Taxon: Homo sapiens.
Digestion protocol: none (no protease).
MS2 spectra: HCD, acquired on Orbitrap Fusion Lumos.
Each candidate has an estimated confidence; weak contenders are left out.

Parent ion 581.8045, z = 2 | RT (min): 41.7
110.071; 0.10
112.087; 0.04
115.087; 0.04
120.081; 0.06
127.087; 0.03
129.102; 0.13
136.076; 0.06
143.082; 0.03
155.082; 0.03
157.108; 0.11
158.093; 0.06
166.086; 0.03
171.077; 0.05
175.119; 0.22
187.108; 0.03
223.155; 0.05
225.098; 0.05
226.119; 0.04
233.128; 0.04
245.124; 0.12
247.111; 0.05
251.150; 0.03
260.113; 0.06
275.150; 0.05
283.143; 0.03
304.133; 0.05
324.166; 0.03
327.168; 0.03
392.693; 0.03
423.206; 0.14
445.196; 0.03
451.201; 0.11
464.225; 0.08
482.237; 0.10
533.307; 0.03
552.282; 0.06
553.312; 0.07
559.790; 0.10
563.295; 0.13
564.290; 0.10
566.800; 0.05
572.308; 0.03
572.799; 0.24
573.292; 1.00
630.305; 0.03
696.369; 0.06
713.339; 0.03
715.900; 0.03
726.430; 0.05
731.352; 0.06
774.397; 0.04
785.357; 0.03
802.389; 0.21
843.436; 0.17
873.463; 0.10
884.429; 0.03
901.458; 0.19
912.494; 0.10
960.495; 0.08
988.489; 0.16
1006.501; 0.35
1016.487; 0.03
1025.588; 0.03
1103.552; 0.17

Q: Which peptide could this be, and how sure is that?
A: RYFFTSVSR - 99%

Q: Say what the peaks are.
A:
573.292: prec-17(2+)
1006.501: y(8)
572.799: prec-18(2+)
175.119: y(1)
802.389: b(6)
901.458: b(7)
843.436: y(7)
988.489: b(8)
245.124: y(2)-17
157.108: y(1)-18
873.463: a(7)
960.495: a(8)
696.369: y(6)
158.093: y(1)-17
120.081: Imm-F
136.076: Imm-Y
275.150: y(5)(2+)
774.397: a(6)
112.087: Imm-R-17
785.357: b(6)-17
884.429: b(7)-17
187.108: int SV
392.693: b(6)-18(2+)

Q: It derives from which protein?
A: HLA class I histocompatibility antigen, A alpha chain (HLA-A, P04439), residues 30 to 38.

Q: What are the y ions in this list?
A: y1, y5, y6, y7 and y8.

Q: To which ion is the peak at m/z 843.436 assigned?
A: The m/z 843.436 peak is y(7), meaning the last 7 residues (FFTSVSR), charge 1+.

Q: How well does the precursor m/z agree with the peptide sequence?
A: Referenced to the computed m/z of 581.8038, the error is +1.2 ppm.